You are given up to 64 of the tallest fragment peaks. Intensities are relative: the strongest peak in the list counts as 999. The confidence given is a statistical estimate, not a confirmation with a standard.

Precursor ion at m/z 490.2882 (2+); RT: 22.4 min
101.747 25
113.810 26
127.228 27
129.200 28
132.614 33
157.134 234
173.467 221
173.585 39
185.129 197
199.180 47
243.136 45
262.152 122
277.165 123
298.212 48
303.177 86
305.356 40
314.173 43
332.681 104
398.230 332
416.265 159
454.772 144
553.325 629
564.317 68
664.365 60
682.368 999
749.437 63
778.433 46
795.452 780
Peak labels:
y2 +QR: 303.177
y3 +I: 416.265
y4 +H: 553.325
y4²⁺: 277.165
y5 +E: 682.368
y6 +I: 795.452
y6²⁺: 398.230
y7²⁺ +L: 454.772
b2 +AL: 185.129
b3 +I: 298.212
b5 +EH: 564.317
y5-H2O²⁺: 332.681
a2: 157.134
internal IE: 243.136
Top candidate: ALIEHIQR
Assignment confidence: confident, 99%
Not ruled out: none
Modified residues: none
Elemental formula: C43H74N14O12
Theoretical neutral mass: 978.5611 Da
Cleavages seen: 6 of 7
Precursor neutral mass: 978.562 Da

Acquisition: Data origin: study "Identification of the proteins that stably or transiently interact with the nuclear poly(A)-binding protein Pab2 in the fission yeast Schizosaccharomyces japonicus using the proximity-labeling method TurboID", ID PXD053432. The sample under study is from Schizosaccharomyces japonicus. Sample conditions: material: vegetative cells; genotype: parental strain (untagged); treatment: no bait (parental control); extract: streptavidin enrichment of biotinylated proteins. enzyme=trypsin. Spectra were recorded on Orbitrap Fusion using HCD fragmentation.